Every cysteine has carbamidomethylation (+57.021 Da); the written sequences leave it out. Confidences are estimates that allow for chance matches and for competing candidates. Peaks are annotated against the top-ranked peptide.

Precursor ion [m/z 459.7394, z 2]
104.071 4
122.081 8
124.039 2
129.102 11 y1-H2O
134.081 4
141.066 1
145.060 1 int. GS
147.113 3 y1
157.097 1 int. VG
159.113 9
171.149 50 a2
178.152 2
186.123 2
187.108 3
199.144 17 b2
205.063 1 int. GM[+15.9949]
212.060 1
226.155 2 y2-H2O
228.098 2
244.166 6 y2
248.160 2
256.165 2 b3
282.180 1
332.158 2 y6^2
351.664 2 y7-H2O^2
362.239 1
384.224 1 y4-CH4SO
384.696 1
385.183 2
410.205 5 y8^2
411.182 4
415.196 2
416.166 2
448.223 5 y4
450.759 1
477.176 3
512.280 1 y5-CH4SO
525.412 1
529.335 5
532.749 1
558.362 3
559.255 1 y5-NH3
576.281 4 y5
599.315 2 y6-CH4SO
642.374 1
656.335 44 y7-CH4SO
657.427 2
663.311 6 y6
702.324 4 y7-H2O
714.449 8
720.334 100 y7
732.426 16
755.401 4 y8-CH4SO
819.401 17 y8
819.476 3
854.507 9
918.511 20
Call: VVGSQGM[+15.9949]PK (prob. 99%)
Modifications: oxidation on M7 | Chemical formula: C38H67N11O13S | Intensity explained: 70% | Protein: T-complex protein 1 subunit alpha (TCP1, P17987) | Location: 219-227 | Species: Homo sapiens | Precursor neutral mass: 917.464 Da

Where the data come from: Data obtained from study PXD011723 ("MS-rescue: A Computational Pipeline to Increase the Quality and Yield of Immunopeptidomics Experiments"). The specimen is from Homo sapiens. Conditions of this sample: strain: Jurkat; material: cells; health: T-cell acute lymphoblastic leukemia; treatment: lysis with Triton X-100; dose: 0.113% (w/v); detergent concentration: high relative to critical micelle concentration; extract: HLA class I immunoprecipitation (W6/32); fraction: pooled even fractions. Undigested sample; no protease applied. Measurements were performed with Orbitrap Fusion Lumos as the instrument.